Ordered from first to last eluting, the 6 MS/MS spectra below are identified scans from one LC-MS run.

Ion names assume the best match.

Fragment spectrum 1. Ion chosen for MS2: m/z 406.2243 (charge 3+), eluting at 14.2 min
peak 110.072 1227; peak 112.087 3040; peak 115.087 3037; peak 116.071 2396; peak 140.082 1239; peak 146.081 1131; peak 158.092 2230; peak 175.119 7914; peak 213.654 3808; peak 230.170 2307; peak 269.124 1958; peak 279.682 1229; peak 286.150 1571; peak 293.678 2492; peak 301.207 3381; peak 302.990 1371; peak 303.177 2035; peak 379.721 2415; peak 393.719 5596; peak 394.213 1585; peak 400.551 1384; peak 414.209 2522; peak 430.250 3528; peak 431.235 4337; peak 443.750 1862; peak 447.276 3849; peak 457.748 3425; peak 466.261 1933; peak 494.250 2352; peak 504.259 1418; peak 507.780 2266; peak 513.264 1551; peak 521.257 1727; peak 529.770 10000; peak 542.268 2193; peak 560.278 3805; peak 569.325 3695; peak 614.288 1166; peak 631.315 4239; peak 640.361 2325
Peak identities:
* 175.119 = y1 +R
* 303.177 = y2 +Q
* 431.235 = y3 +Q
* 560.278 = y4 +E
* 631.315 = y5 +A
* 394.213 = y6^2 +R
* 301.207 = b1 +(+229.16)-A
* 430.250 = b2 +E
* 293.678 = b3^2 +R
* 393.719 = b5^2 +AE
* 457.748 = b6^2 +Q
* 158.092 = y1-NH3
* 286.150 = y2-NH3
* 414.209 = y3-NH3
* 542.268 = y4-H2O
* 614.288 = y5-NH3
* 569.325 = b3-NH3
* 640.361 = b4-NH3
* 513.264 = b7-NH3^2
* 400.551 = parent-NH3^3
* 112.087 = immonium R-NH3
* 230.170 = whole tag
Candidates, best first: {"(+229.16)-AERAEQQR": "very strong"}
Elemental formula: C46[13C]4H86N17[15N]O17
Cleavages seen: 7 of 7

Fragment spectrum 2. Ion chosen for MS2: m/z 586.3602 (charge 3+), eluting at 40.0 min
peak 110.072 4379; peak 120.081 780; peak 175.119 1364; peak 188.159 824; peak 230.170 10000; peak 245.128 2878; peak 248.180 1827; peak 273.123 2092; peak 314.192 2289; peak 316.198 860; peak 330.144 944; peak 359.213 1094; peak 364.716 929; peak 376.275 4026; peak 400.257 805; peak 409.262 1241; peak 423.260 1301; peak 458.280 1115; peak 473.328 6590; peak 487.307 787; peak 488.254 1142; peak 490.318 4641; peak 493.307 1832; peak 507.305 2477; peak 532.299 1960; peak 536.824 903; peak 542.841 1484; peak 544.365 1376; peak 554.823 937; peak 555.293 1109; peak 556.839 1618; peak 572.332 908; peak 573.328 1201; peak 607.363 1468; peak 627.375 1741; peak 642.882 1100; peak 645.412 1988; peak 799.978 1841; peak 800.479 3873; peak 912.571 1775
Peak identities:
* 376.275 = y1 +K(+229.16)
* 473.328 = y2 +P
* 544.365 = y3 +A
* 645.412 = y4 +T
* 912.571 = y7 +PAV
* 359.213 = b1 +(+229.16)-E
* 488.254 = b2 +E
* 423.260 = b3^2 +K(+229.16)
* 507.305 = b5^2 +PA
* 556.839 = b6^2 +V
* 607.363 = b7^2 +T
* 642.882 = b8^2 +A
* 230.170 = whole tag
Candidates, best first: {"(+229.16)-EEK(+229.16)PAVTAPK(+229.16)": "very strong"}
Elemental formula: C71[13C]12H140N15[15N]3O22
Cleavages seen: 8 of 9

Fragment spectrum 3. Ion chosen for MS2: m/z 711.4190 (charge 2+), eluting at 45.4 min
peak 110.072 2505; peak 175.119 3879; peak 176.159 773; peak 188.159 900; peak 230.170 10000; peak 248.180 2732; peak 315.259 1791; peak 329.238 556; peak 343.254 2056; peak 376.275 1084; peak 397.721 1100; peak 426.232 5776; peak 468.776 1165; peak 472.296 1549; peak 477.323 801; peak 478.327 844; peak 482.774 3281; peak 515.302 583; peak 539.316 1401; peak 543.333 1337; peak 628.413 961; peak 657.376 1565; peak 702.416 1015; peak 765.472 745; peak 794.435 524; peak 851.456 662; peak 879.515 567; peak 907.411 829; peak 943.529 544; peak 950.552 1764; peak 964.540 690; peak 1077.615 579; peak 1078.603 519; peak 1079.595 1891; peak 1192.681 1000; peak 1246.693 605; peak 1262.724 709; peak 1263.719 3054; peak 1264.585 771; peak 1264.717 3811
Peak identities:
* 175.119 = y1 +R
* 628.413 = y6
* 765.472 = y7 +H
* 879.515 = y8 +N
* 950.552 = y9 +A
* 1079.595 = y10 +E
* 343.254 = b1 +(+229.16)-L
* 472.296 = b2 +E
* 543.333 = b3 +A
* 657.376 = b4 +N
* 794.435 = b5 +H
* 397.721 = b5^2
* 851.456 = b6 +G
* 426.232 = b6^2
* 964.540 = b7 +L
* 482.774 = b7^2
* 1077.615 = b8 +L
* 539.316 = b8^2
* 315.259 = a1
* 702.416 = parent-H2O^2
* 110.072 = immonium H
* 230.170 = whole tag
Candidates, best first: {"(+229.16)-LEANHGLLVAR": "very strong"}
Elemental formula: C60[13C]4H109N18[15N]O17
Cleavages seen: 9 of 10

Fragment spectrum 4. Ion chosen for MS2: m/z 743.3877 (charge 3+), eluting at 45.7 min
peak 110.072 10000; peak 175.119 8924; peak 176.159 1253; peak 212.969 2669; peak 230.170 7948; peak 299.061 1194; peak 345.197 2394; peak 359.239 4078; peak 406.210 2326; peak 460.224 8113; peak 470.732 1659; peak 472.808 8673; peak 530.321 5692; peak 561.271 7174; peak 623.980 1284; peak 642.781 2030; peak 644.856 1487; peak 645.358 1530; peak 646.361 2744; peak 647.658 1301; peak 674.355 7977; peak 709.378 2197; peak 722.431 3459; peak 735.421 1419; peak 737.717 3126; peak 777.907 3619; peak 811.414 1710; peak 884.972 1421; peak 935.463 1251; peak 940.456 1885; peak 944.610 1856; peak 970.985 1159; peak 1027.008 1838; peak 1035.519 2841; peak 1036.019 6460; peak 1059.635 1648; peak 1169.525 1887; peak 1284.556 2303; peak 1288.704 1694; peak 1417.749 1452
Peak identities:
* 175.119 = y1 +R
* 359.239 = y3 +AI
* 944.610 = y6 +VK(+229.16)E
* 472.808 = y6^2
* 1059.635 = y7 +D
* 530.321 = y7^2
* 1288.704 = y9 +ND
* 644.856 = y9^2
* 1417.749 = y10 +E
* 709.378 = y10^2
* 777.907 = y11^2 +H
* 884.972 = y13^2 +TI
* 345.197 = b1 +(+229.16)-D
* 460.224 = b2 +D
* 561.271 = b3 +T
* 674.355 = b4 +I
* 811.414 = b5 +H
* 406.210 = b5^2
* 940.456 = b6 +E
* 470.732 = b6^2
* 1169.525 = b8 +ND
* 1284.556 = b9 +D
* 642.781 = b9^2
* 935.463 = b12^2 +VK(+229.16)E
* 970.985 = b13^2 +A
* 646.361 = a4
* 737.717 = parent-NH3^3
* 110.072 = immonium H
* 230.170 = whole tag
* 645.358 = y9^2 13C
Candidates, best first: {"(+229.16)-DDTIHENDDVK(+229.16)EAIR": "very strong"}
Elemental formula: C88[13C]8H156N24[15N]2O34
Cleavages seen: 11 of 14

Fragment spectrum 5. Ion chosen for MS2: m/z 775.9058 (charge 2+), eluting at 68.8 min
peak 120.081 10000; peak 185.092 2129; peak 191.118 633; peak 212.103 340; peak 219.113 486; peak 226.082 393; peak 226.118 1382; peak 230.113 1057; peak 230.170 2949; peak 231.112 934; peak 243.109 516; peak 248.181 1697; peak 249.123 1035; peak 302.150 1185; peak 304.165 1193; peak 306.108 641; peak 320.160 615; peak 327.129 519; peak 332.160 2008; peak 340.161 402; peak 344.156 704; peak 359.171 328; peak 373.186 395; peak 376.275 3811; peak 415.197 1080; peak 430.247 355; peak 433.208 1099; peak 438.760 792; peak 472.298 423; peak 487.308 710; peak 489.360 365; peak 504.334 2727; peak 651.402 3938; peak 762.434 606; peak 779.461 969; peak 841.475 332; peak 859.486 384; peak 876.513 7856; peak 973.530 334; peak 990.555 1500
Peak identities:
* 376.275 = y1 +K(+229.16)
* 504.334 = y2 +Q
* 651.402 = y3 +F
* 779.461 = y4 +Q
* 876.513 = y5 +P
* 438.760 = y5^2
* 990.555 = y6 +N
* 185.092 = b2 +(+42.01)-AA
* 332.160 = b3 +F
* 433.208 = b4 +T
* 487.308 = y2-NH3
* 762.434 = y4-NH3
* 859.486 = y5-NH3
* 430.247 = y5-NH3^2
* 973.530 = y6-NH3
* 415.197 = b4-H2O
* 304.165 = a3
* 191.118 = AF-CO internal
* 212.103 = NP internal
* 219.113 = AF internal
* 226.118 = PQ internal
* 230.113 = TQ internal
* 231.112 = FT-H2O internal
* 243.109 = QN internal
* 249.123 = FT internal
* 302.150 = AFT-H2O internal
* 320.160 = AFT internal
* 340.161 = QNP internal
* 344.156 = TQN internal
* 373.186 = PQF internal
* 120.081 = immonium F
* 230.170 = whole tag
Candidates, best first: {"(+42.01)-AAFTQNPQFQK(+229.16)": "very strong"}
Elemental formula: C68[13C]4H108N17[15N]O20
Cleavages seen: 9 of 10

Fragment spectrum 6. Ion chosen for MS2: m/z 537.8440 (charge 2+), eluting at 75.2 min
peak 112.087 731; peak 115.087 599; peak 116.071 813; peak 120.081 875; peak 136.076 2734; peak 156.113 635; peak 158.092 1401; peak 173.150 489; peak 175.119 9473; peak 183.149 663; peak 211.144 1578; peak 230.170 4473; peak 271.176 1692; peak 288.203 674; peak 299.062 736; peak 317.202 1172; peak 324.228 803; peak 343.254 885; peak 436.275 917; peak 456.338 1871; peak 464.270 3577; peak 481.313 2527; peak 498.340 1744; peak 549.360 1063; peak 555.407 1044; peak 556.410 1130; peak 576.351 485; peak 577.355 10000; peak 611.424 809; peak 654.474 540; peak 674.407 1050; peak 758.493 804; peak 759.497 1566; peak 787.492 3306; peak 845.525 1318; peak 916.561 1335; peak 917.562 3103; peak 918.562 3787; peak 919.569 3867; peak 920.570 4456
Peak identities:
* 175.119 = y1 +R
* 288.203 = y2 +I
* 498.340 = y4 +PL
* 611.424 = y5 +L
* 758.493 = y6 +F
* 317.202 = b1 +(+229.16)-S
* 464.270 = b2 +F
* 577.355 = b3 +L
* 674.407 = b4 +P
* 787.492 = b5 +L
* 158.092 = y1-NH3
* 271.176 = y2-NH3
* 481.313 = y4-NH3
* 436.275 = a2
* 549.360 = a3
* 759.497 = a5
* 183.149 = LP-CO internal
* 211.144 = LP internal
* 324.228 = LPL internal
* 112.087 = immonium R-NH3
* 120.081 = immonium F
* 230.170 = whole tag
Candidates, best first: {"(+229.16)-SFLPLIR": "very strong"}
Elemental formula: C49[13C]4H88N11[15N]O11
Cleavages seen: 6 of 6

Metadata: The sample under study is from Equus caballus. The study asks which molecular changes drive myofibrillar myopathy (MFM) in Warmblood horses. Gluteus medius biopsies from 5 MFM and 4 control Warmblood horses were profiled by TMT10 quantitative proteomics alongside a separate mRNA-seq dataset. Protein digestion was performed with trypsin. What were the spectra measured on? Q Exactive HF.